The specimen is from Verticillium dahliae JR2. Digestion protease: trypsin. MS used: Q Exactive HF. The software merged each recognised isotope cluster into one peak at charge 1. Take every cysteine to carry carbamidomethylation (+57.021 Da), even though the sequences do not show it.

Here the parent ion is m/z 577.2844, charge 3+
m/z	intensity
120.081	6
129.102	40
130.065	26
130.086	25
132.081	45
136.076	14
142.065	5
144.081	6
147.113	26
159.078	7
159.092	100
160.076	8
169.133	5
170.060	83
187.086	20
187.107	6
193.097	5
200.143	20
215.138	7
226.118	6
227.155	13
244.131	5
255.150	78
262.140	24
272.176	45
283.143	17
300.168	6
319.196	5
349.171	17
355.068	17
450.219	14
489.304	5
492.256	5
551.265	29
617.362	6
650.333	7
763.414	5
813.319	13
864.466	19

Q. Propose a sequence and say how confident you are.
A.
  WLEDQGHTLVTTSDK (confident, 99%)

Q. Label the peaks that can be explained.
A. 147.11 is y1 | 262.14 is y2 | 349.17 is y3 | 450.22 is y4 | 551.27 is y5 | 650.33 is y6 | 763.41 is y7 | 864.47 is y8 | 300.17 is b2 | 129.10 is y1-H2O | 130.09 is y1-NH3 | 244.13 is y2-H2O | 492.26 is y9-H2O^2+ | 272.18 is a2 | 215.14 is internal TL | 159.09 is Imm-W